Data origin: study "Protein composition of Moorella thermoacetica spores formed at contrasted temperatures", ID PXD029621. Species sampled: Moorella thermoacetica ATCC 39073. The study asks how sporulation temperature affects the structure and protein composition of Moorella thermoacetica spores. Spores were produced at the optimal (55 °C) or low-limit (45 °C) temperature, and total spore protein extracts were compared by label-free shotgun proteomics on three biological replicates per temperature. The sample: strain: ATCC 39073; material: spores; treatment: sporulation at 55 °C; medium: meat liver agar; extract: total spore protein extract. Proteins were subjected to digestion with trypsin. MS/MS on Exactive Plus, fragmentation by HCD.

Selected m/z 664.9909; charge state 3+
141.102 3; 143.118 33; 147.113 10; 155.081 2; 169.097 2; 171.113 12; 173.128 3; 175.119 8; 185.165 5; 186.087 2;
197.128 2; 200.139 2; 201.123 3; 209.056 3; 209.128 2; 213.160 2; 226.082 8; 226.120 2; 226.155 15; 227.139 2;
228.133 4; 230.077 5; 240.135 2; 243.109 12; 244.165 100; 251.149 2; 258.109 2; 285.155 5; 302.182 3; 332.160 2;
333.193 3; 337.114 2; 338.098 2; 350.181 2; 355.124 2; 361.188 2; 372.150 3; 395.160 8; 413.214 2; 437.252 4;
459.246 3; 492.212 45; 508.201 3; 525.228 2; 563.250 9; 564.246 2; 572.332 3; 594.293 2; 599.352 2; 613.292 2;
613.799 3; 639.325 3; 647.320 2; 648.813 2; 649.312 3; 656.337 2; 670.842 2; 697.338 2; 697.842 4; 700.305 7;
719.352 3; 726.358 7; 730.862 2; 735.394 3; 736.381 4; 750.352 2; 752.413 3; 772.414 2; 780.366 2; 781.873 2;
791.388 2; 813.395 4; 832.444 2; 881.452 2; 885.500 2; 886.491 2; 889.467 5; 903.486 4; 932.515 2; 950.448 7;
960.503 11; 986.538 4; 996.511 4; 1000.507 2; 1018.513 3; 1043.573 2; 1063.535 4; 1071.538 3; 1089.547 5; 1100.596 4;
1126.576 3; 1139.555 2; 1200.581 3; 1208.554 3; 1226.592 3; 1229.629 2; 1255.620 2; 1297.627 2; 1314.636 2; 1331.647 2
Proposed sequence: GLNQEGPAYIHIHAPC(+47.98)PK
Reliability: 0.90
Elemental formula: C87H133N25O27S | Share of listed intensity explained: 64% | Cleavages seen: 16 of 17 | Protein: Oxalate oxidoreductase subunit beta (Moth_1591, Q2RI42) | Protein's organism: Moorella thermoacetica | Precursor neutral mass: 1991.951 Da
Annotation:
244.165 → y2
492.212 → y4
143.118 → a2
226.155 → y2-18
243.109 → internal NQ
171.113 → b2
147.113 → y1
563.250 → y5
395.160 → y3
950.448 → y8
700.305 → y6
726.358 → y13^2+
285.155 → b3
697.842 → y12^2+
228.133 → internal LN
1063.535 → y9
813.395 → y7
649.312 → y11^2+
372.150 → internal NQE
459.246 → internal HIHA
1226.592 → y10
141.102 → internal PA-28
613.799 → y10^2+
791.388 → b15-17^2+
226.120 → internal GPA
155.081 → internal GP
781.873 → y14-18^2+
413.214 → b4
258.109 → internal QE
525.228 → b5-17
200.139 → internal LN-28
251.149 → internal IH
750.352 → b8-17
169.097 → internal PA
227.139 → y2-17
332.160 → internal PAY
1297.627 → y11